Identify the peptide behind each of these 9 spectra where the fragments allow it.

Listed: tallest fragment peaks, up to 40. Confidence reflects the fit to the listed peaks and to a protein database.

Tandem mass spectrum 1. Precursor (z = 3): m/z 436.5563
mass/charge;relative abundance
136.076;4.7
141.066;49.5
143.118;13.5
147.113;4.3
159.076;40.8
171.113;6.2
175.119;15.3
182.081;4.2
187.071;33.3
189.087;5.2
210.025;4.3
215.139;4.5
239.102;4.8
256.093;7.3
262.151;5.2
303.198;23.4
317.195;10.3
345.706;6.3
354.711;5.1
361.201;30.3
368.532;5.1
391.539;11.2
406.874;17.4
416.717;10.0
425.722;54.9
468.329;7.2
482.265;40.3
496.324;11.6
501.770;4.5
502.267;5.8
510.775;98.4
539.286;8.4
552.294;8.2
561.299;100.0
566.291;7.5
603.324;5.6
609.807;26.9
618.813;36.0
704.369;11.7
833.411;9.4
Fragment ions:
ion	m/z
internal-GL-CO	143.12
a2	159.08
internal-GL	171.11
y1	175.12
b2	187.07
internal-TS	189.09
y2	262.15
y6^2+	361.20
y7-H2O^2+	416.72
y7^2+	425.72
y8^2+	482.27
y9-H2O^2+	501.77
y9-NH3^2+	502.27
y9^2+	510.78
y10-H2O^2+	552.29
y10^2+	561.30
y5-NH3	603.32
y11-H2O^2+	609.81
y11^2+	618.81
y6-NH3	704.37
y7-NH3	833.41
Assignment: ADTGLETSTR[+14.0157]SR
P(correct): 85%
Other contenders: anything else, 15%
Modified residues: methylation on R10 | Share of listed intensity explained: 74%

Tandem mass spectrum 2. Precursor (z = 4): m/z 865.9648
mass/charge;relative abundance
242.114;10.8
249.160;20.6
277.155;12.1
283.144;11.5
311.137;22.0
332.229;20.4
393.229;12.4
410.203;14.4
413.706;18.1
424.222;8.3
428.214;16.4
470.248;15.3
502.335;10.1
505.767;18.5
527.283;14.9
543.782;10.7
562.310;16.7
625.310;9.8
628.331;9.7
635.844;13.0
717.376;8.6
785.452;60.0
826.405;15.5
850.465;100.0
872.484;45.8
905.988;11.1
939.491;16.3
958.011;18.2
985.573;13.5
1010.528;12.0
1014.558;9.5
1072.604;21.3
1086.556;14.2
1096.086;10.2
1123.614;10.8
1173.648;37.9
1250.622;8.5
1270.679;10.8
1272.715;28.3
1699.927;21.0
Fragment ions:
ion	m/z
internal-PGS	242.11
internal-YI-CO	249.16
internal-YI	277.16
internal-FY-CO	283.14
internal-FY	311.14
y2	332.23
y7^2+	393.23
internal-LFY	424.22
internal-PGSSV	428.21
y4	502.34
b9^2+	505.77
internal-PGSSVV	527.28
b10^2+	562.31
b11^2+	635.84
b12^2+	717.38
y7	785.45
y17^2+	850.47
y8	872.48
y18-NH3^2+	905.99
y19^2+	958.01
y9	985.57
b9	1010.53
y20^2+	1014.56
y10	1072.60
b20-NH3^2+	1086.56
y21^2+	1096.09
b10	1123.61
y11	1173.65
b11	1270.68
y12	1272.72
y17	1699.93
Assignment: IAPTKNEQQLFYISQPGSSVVTSLSPGEAVK[+57.0215]K
P(correct): 35%
Other contenders: anything else, 65%

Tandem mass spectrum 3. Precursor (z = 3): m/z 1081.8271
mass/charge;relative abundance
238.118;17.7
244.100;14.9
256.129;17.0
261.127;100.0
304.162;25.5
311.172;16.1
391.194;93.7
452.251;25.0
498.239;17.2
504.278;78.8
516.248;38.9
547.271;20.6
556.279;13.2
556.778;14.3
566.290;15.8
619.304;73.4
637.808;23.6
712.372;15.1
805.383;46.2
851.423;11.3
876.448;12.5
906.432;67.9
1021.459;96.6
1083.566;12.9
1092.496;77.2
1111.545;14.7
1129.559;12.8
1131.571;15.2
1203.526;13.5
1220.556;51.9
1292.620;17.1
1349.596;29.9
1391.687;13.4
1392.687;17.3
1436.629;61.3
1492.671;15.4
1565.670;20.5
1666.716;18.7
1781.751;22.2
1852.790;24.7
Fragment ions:
ion	m/z
internal-PSA-H2O	238.12
internal-PSA	256.13
b2	261.13
y2	304.16
internal-PVN	311.17
y3	391.19
b5-CH4SO	452.25
b5-H2O	498.24
y4	504.28
b5	516.25
internal-PSAPVN	566.29
y5	619.30
b7	712.37
y6	805.38
y7	906.43
y8	1021.46
y9	1092.50
b11-H2O	1111.55
b11	1129.56
y10-NH3	1203.53
y10	1220.56
b12	1292.62
y11	1349.60
b13	1391.69
b13 M+1	1392.69
y12	1436.63
y13	1565.67
y14	1666.72
y15	1781.75
y16	1852.79
Assignment: LM[+15.9949]PSAPVNTTTYVADTESEQADTWDLSER
P(correct): 99%
Other contenders: none in contention
Modified residues: oxidation on M2 | Share of listed intensity explained: 88%

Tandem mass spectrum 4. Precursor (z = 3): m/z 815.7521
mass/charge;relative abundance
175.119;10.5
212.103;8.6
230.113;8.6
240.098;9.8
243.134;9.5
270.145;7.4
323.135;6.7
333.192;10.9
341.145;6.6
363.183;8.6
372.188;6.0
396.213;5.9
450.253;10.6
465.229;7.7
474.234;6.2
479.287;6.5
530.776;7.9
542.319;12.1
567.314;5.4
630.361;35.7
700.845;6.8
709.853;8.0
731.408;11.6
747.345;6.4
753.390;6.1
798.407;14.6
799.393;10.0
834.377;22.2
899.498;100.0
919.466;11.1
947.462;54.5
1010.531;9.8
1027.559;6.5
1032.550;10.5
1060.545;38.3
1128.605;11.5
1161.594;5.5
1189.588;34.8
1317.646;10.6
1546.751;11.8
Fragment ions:
ion	m/z
internal-QT-H2O	212.10
internal-QT	230.11
internal-IE	243.13
internal-PAT	270.15
y2	333.19
y8^2+	450.25
b8-H2O^2+	465.23
b8^2+	474.23
b9^2+	530.78
internal-PATPSL	567.31
y5	630.36
b12-H2O^2+	700.85
b12^2+	709.85
y6	731.41
b6	747.35
b7	834.38
y8	899.50
a8	919.47
b8	947.46
y9-NH3	1010.53
y9	1027.56
a9	1032.55
b9	1060.55
y10	1128.61
a10	1161.59
b10	1189.59
b11	1317.65
b13	1546.75
Assignment: RIETSC[+57.0215]SLLEQTQPATPSLWK
P(correct): 99%
Other contenders: none in contention
Modified residues: carbamidomethylation on C6 | Share of listed intensity explained: 82% | Cleavage: one end was not made by the enzyme

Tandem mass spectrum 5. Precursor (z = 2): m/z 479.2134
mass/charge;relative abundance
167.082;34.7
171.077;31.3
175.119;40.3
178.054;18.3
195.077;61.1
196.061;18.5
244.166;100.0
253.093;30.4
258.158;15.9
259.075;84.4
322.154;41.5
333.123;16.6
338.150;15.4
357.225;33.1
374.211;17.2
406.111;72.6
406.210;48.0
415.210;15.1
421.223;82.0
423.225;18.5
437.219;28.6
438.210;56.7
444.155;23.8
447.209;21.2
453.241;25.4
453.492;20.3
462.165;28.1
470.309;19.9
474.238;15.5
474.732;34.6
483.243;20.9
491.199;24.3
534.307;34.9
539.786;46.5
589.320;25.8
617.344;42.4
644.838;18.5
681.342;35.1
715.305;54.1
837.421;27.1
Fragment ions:
ion	m/z
y1	175.12
b2-H2O	259.08
y2	338.15
y3	437.22
y5	681.34
Assignment: EM[+15.9949]MIVM[+31.9898]R
P(correct): 40%
Other contenders: anything else, 60%

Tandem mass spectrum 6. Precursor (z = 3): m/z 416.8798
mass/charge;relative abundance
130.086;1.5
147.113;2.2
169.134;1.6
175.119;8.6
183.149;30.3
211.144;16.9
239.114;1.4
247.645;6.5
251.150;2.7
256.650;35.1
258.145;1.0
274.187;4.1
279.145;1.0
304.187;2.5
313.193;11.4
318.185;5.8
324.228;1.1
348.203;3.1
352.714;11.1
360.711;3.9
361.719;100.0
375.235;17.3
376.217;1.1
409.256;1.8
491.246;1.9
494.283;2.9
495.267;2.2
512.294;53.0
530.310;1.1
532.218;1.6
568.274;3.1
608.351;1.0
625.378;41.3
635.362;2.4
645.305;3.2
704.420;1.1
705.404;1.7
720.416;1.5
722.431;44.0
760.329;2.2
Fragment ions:
ion	m/z
y1-NH3	130.09
y1	147.11
y2-NH3	258.15
y3	376.22
y4	491.25
y9^2+	568.27
b5	645.31
Assignment: LMRQ[+0.9840]DIDTQK
P(correct): 75%
Other contenders: anything else, 25%

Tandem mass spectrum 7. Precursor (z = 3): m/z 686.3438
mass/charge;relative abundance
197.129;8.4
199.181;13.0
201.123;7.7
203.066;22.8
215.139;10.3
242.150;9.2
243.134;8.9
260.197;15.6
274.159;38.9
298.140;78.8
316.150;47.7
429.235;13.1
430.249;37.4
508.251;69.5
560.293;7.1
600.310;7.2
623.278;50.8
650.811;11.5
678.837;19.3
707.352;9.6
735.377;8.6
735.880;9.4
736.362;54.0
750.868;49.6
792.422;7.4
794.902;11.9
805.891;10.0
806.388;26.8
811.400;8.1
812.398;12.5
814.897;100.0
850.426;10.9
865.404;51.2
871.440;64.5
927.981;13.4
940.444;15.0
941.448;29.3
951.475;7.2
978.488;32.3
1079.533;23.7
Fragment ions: none made
Assignment: unidentified

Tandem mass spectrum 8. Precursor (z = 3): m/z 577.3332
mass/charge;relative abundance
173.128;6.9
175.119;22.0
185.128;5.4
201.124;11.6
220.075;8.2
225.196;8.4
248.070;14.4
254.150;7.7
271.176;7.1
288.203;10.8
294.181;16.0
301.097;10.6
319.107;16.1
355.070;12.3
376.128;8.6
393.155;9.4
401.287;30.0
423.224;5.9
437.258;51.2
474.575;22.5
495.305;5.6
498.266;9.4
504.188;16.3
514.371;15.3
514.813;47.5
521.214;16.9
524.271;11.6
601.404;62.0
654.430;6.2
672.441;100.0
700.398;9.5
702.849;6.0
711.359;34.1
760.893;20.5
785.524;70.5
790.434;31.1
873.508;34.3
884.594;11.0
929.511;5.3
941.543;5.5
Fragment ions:
ion	m/z
internal-SL-CO	173.13
y1	175.12
internal-LA	185.13
internal-SL	201.12
internal-C[+57.0215]S-CO	220.08
internal-C[+57.0215]S	248.07
y2-NH3	271.18
y2	288.20
internal-C[+57.0215]SA-H2O	301.10
internal-C[+57.0215]SA	319.11
internal-C[+57.0215]SAG	376.13
y3	401.29
y4	514.37
y5	601.40
y6-H2O	654.43
y6	672.44
y7	785.52
y8	884.59
Assignment: GRC[+57.0215]SAGQKVLASLIIR as its M+1 isotope
P(correct): 95%
Other contenders: none in contention
Modified residues: carbamidomethylation on C3 | Share of listed intensity explained: 52%

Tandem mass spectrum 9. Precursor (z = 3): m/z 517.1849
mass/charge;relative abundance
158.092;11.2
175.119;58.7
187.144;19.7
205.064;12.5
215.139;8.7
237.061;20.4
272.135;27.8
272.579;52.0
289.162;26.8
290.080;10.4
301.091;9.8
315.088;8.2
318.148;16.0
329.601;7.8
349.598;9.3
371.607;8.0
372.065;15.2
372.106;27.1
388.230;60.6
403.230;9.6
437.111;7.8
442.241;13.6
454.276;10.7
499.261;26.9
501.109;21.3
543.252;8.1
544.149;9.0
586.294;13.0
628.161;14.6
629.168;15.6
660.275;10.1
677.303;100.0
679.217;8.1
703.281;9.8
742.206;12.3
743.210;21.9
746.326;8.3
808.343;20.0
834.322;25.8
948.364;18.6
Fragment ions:
ion	m/z
y1-NH3	158.09
y1	175.12
b2	205.06
y2-NH3	272.14
y2	289.16
internal-C[+57.0215]E	290.08
b3	318.15
y3	388.23
y4-H2O	499.26
b5	628.16
y5-NH3	660.28
y5	677.30
b6	742.21
y6	808.34
Assignment: M[+15.9949]GIEQNMC[+57.0215]EVNR and an iron(III) ion in place of three protons (+52.911 Da), position not fixed by the fragments
P(correct): 90%
Other contenders: none in contention

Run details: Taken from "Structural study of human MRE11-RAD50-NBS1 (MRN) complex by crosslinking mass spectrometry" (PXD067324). This one is from Homo sapiens. Crosslinking mass spectrometry of purified recombinant human MRE11-RAD50-NBS1 (MRN) complex bound to DNA in the presence of ATM, to support cryo-EM structural models of DNA end sensing. One crosslinked gel sample was injected twice with two stepped collision energy settings. Digestion of the proteins employed trypsin. Data acquired on Orbitrap Exploris 480. Fragment peaks have been charge-reduced to 1+ wherever their charge could be determined.